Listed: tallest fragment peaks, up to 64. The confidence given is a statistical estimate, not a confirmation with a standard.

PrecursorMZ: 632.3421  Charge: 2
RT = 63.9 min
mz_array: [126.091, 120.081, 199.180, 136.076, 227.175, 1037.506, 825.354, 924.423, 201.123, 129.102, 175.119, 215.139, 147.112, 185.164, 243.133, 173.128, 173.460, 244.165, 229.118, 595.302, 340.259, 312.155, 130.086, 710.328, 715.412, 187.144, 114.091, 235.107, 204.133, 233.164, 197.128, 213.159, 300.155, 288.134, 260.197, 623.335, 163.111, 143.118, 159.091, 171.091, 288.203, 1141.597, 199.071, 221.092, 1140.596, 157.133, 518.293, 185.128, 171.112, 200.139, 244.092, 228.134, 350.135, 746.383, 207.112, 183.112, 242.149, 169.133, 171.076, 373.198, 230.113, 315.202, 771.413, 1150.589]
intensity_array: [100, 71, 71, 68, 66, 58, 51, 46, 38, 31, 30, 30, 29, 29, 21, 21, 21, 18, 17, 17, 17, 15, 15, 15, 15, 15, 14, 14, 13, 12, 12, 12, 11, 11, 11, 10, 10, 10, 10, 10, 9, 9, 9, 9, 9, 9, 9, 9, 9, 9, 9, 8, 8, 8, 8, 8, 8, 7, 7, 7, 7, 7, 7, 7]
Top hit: ILLVDDAAFMR
Conf.: 50%
Close rivals: ILIVDDAAFMR (prob. 50%)
Precursor neutral mass: 1262.670 Da
Fragment annotation (top candidate):
120.08: Imm-F
175.12: y1
199.18: a2
227.18: b2
340.26: b3
595.30: y5
623.34: precursor-18^2
710.33: y6
825.35: y7
924.42: y8
1037.51: y9
1150.59: y10

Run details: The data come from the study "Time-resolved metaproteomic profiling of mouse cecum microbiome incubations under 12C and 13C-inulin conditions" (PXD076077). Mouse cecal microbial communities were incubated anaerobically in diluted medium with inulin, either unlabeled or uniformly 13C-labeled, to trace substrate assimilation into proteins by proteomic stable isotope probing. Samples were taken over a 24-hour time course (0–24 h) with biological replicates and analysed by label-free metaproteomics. Proteins were proteolysed with trypsin. Measured on Orbitrap Fusion (HCD).